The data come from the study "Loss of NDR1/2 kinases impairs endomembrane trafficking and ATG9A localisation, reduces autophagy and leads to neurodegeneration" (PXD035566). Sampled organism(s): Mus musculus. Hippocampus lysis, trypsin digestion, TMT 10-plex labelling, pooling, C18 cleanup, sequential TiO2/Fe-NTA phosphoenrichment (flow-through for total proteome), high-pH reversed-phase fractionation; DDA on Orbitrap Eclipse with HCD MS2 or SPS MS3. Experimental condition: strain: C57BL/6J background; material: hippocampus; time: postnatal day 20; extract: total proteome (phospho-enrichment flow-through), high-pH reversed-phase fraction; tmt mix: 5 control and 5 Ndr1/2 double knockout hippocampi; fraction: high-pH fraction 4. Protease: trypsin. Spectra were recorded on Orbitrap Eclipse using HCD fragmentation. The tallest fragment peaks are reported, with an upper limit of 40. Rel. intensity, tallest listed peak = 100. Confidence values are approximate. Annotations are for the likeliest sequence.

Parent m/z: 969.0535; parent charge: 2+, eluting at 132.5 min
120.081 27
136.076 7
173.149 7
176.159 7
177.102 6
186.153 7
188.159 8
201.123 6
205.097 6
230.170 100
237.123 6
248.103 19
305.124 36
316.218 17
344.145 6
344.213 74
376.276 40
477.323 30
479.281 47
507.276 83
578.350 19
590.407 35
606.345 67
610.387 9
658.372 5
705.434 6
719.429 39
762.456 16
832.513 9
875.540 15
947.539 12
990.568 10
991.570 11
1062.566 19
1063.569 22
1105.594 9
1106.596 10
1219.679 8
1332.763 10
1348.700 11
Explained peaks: y1 +K[+229.1629] at 376.28; y2 +T at 477.32; y3 +I at 590.41; y4 +D at 705.43; y5 +G at 762.46; y6 +I at 875.54; y7 +D at 990.57; y8 +D at 1105.59; b1 +[+229.1629]-N at 344.21; b2 +Y at 507.28; b3 +V at 606.35; b4 +L at 719.43; b5 +I at 832.51; b6 +D at 947.54; b7 +D at 1062.57; a1 at 316.22; a2 at 479.28; a3 at 578.35; int IDD at 344.15; imm. Y at 136.08; cleaved tag at 230.17; y7 13C at 991.57; b7 13C at 1063.57; y8 13C at 1106.60
Candidate: [+229.1629]-NYVLIDDIGDITK[+229.1629] 0.99
Mods: a TMT 6/10/11-plex tag on the N-terminus and a TMT 6/10/11-plex tag on K13
Chemical formula: C82[13C]8H147N17[15N]2O27
Calculated monoisotopic mass: 1936.0923 Da
Intensity explained: 80%
Stretches of unproven order: none